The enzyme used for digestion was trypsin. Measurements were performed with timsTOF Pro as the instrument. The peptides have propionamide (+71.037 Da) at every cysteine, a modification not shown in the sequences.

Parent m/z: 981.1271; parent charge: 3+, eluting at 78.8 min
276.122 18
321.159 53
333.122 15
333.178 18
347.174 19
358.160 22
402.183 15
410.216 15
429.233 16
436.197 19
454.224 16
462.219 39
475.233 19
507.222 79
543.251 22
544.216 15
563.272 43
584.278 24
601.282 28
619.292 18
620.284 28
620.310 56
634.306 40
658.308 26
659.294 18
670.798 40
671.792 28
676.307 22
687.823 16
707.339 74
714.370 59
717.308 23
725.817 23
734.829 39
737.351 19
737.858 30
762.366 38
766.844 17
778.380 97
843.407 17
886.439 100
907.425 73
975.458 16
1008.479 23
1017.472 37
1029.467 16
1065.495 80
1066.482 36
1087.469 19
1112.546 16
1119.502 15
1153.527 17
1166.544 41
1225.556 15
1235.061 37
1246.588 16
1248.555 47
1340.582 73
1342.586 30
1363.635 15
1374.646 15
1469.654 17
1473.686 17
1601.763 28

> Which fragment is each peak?
321.159 [y2 +CK] | 507.222 [y4 +AD] | 620.310 [y5 +L] | 707.339 [y6 +S] | 778.380 [y7 +A] | 907.425 [y8 +E] | 1008.479 [y9 +T] | 1065.495 [y10 +G] | 1166.544 [y11 +T] | 1340.582 [y12 +C] | 670.798 [y12²⁺] | 734.829 [y13²⁺ +Q] | 347.174 [b4] | 475.233 [b5 +Q] | 619.292 [b7 +GS] | 676.307 [b8 +G] | 886.439 [b10 +PI] | 1017.472 [b11 +M] | 1374.646 [b14 +LDE] | 1473.686 [b15 +V] | 1601.763 [b16 +Q] | 725.817 [y13-H2O²⁺] | 1153.527 [y21-NH3²⁺] | 1225.556 [y23-NH3²⁺] | 601.282 [b7-H2O] | 1112.546 [b12-H2O] | 975.458 [prec-NH3³⁺] | 333.122 [internal-CTG] | 358.160 [internal-LDE] | 402.183 [internal-VQC]

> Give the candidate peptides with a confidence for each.
AAFGQGSGPIMLDEVQCTGTEASLADCK
Confidence: 0.99
Probable co-eluting peptide: TQLEELEDELQATEDAK, 2+, precursor 981.46. Ions: 333.178 [y3] | 462.219 [y4] | 563.272 [y5] | 634.306 [y6] | 714.370 [b6] | 762.366 [y7]